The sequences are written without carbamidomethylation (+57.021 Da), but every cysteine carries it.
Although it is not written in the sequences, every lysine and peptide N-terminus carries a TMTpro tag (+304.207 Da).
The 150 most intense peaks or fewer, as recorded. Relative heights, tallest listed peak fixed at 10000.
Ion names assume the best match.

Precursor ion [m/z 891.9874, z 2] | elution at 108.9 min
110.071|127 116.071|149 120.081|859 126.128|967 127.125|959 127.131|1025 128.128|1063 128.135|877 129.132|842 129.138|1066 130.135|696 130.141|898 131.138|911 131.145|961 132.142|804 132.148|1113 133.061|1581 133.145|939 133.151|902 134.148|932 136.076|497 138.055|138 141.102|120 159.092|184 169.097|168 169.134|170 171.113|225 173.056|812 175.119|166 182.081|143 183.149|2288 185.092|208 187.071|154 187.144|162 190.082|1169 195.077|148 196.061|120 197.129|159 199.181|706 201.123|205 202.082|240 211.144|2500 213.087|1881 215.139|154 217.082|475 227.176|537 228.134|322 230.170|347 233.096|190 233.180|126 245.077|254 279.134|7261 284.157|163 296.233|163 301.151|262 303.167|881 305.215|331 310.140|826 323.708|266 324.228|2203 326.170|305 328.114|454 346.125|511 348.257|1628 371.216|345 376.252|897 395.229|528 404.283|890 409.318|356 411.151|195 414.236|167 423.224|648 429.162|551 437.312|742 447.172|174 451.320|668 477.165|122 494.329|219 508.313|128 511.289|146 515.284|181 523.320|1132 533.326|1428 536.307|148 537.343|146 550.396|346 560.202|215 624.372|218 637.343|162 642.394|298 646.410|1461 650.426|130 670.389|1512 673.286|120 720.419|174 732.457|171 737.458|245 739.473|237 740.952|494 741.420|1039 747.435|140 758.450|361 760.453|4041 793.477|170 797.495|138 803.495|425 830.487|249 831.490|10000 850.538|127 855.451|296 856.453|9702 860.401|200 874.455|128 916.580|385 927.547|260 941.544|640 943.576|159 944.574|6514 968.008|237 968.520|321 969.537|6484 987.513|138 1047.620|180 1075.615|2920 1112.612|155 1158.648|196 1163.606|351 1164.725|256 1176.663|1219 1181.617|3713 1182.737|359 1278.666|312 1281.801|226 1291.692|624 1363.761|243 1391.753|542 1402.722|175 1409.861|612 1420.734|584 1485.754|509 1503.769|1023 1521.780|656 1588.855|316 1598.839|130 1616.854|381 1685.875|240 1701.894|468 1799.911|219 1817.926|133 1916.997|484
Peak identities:
  182.08 y(1) +Y
  279.13 y(2) +P
  376.25 b(1) +A
  523.32 b(2) +F
  670.39 b(3) +F
  741.42 b(4) +A
  856.45 b(5) +D
  969.54 b(6) +L
  1181.62 b(8) +PD
  1278.67 b(9) +P
  1391.75 b(10) +L
  1163.61 b(8)-H2O
  348.26 a(1)
  642.39 a(3)
  941.54 a(6)
  1363.76 a(10)
  310.14 int PDP
  324.23 int PLI
  326.17 int DLP
  423.22 int LPDP
  536.31 int PDPLI
  120.08 Imm-F
  136.08 Imm-Y
  305.22 intact tag
  126.13 tag reporter
  127.13 tag reporter
  127.13 tag reporter
  128.13 tag reporter
  128.14 tag reporter
  129.13 tag reporter
  129.14 tag reporter
  130.14 tag reporter
  130.14 tag reporter
  131.14 tag reporter
  131.15 tag reporter
  132.14 tag reporter
  132.15 tag reporter
  133.15 tag reporter
  133.15 tag reporter
  134.15 tag reporter
Possible peptides:
* AFFADLPDPLIPY - 99%
PTMs: only the fixed ones
Elemental formula: C82[13C]7H128N14[15N]2O22
Calculated monoisotopic mass: 1781.9565 Da
Error: +2.1 ppm
Share of listed intensity explained: 46%
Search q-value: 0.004
Taxon: Rattus norvegicus
Cleavage: one end was not made by the enzyme
Residues the ladder does not order: P7-D8

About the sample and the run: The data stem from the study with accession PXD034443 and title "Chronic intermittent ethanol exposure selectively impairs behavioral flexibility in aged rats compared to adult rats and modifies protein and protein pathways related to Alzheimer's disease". The sample under study is from Rattus norvegicus. Sample conditions: material: hippocampus; time: young adult (8 weeks old at start); tmt mix: ethanol gavage and water gavage rats; fraction: 7. The proteins were cleaved with trypsin. Instrument used: Q Exactive HF.